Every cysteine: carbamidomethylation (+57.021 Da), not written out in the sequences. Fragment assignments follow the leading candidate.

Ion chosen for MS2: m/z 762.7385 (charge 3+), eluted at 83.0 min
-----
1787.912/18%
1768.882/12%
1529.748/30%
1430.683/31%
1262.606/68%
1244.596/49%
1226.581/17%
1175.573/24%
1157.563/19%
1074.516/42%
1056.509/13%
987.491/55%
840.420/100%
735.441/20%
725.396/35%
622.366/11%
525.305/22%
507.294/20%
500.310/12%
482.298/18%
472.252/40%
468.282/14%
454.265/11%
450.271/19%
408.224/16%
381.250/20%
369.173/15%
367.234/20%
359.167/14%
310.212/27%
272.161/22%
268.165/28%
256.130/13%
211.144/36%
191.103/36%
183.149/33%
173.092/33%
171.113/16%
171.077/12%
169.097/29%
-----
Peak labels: y2 at 191.103, y5 at 500.310, b3 at 359.167, b4 at 472.252, b7 at 725.396, b8 at 840.420, b9 at 987.491, b10 at 1074.516, b11 at 1175.573, b12 at 1262.606, b14 at 1430.683, b15 at 1529.748, y2-H2O at 173.092, y3-H2O at 272.161, y5-H2O at 482.298, b10-H2O at 1056.509, b11-H2O at 1157.563, b12-H2O at 1244.596, b18-H2O at 1768.882, internal PA at 169.097, internal AV at 171.113, internal IP-CO at 183.149, internal IP at 211.144, internal SPA at 256.130, internal IPG at 268.165, internal PIV at 310.212, internal IPGV at 367.234, internal APIV at 381.250, internal PAVVS at 454.265, internal PAVVSA at 525.305
Top hit: SDRIPGVDFSTSPAVVSAPIVAT
Match probability: 99%
Modifications: none | Formula: C101H164N26O34 | Calculated mass: 2285.1903 Da | Precursor mass error: +1.5 ppm | Intensity explained: 85% | Cleavages seen: 12 of 22 | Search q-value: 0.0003 | Protein match: Uncharacterized protein (SMACR_06292, A0A8S8ZWH9) | Organism: Sordaria macrospora | Observed mass: 2285.194 Da | Stretches of unproven order: S1-R3, P5-V7, P13-A14, V16-A18, P19-V21, A22-T23

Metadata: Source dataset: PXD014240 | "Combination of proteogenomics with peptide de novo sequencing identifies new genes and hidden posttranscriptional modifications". Sample origin: Sordaria macrospora. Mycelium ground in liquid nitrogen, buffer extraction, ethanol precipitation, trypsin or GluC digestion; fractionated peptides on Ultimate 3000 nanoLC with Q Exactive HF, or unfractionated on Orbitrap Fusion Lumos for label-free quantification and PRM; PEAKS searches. Sample details: strain: R19027 (wild type); genotype: wild type; genome: PRJNA391581; material: mycelium; time: 7 days; medium: BMM liquid medium; method: trypsin digestion, pH 8. The peptides come from proteins digested with trypsin.